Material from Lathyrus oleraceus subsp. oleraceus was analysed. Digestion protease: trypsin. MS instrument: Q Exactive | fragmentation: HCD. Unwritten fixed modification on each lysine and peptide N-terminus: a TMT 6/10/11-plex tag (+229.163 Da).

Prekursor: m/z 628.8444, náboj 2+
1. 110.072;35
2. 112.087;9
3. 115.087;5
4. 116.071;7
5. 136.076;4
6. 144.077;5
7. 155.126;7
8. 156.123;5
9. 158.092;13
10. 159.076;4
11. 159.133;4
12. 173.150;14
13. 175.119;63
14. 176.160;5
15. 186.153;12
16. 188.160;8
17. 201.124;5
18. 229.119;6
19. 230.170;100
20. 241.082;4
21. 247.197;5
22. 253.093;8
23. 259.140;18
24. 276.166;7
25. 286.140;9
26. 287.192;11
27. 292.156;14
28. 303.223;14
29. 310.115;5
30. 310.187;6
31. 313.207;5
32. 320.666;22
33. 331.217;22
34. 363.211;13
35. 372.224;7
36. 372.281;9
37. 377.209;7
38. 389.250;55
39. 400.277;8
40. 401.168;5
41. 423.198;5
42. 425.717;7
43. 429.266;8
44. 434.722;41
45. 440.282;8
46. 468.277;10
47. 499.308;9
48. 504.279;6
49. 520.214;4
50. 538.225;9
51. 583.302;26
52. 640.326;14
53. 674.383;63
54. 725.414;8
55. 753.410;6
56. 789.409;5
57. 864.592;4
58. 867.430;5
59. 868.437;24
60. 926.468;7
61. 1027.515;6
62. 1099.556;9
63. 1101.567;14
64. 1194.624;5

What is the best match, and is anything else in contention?
THDGLDLTR
Confidence: 99%

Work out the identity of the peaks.
mz,ion
230.170,tag ion
175.119,y1
674.383,y6
389.250,y3
434.722,b6++
110.072,imm(H)
583.302,b3
868.437,b6
320.666,b4++
331.217,b1
259.140,y2-NH3
640.326,b4
303.223,a1
158.092,y1-NH3
468.277,b2
112.087,imm(R-NH3)
286.140,int DGL
440.282,a2
253.093,int HD
725.414,a5
926.468,y8
276.166,y2
425.717,b6-H2O++
377.209,b5++
372.224,y3-NH3
504.279,y4
229.119,int LD
753.410,b5
789.409,y7
423.198,int HDGL
201.124,int LD-CO
401.168,int DGLD
310.115,int HDG

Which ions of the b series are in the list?
b1, b2, b3, b4, b5 and b6.

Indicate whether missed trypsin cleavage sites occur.
No site was missed.

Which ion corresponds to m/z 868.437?
For m/z 868.437, the assignment is b6: the first 6 residues (THDGLD), charge 1+.